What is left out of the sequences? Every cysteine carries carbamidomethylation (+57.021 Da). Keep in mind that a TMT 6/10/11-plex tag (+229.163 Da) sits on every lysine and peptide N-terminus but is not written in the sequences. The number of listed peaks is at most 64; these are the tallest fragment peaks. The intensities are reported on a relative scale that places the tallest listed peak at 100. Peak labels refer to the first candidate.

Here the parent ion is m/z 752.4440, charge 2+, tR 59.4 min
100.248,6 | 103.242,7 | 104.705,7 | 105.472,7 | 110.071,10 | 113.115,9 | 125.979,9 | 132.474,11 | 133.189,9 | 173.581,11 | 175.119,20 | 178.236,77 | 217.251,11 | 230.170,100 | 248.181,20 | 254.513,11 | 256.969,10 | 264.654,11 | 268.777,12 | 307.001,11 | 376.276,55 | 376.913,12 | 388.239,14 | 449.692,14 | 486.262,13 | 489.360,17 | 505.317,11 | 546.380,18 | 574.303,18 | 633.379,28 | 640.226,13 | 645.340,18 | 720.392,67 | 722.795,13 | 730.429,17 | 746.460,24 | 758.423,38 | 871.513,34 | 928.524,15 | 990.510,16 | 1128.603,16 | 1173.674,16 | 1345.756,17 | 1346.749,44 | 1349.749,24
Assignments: 376.276 [y1], 505.317 [y2], 633.379 [y4], 746.460 [y5], 1173.674 [y10], 388.239 [b2], 574.303 [b4], 645.340 [b5], 758.423 [b6], 871.513 [b7], 928.524 [b8], 1128.603 [b10], 730.429 [a6], 230.170 [whole tag]
Suggested sequence: TGGEALLGAEK
Estimated confidence: almost certain, 99%
PTMs: only the fixed ones
Formula: C60[13C]8H116N14[15N]2O21
Bonds covered: 9 of 10
Source protein: Paralemmin 3 (PALM3, A0ABI8ASW0)
Species: Felis catus
Residues whose order the peaks leave open: G3-E4

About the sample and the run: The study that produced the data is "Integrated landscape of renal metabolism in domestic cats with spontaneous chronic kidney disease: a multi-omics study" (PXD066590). The specimen is from Felis catus. The sample: material: kidney medulla. Protein digestion was performed with trypsin. The mass spectrometer was Orbitrap Fusion Lumos.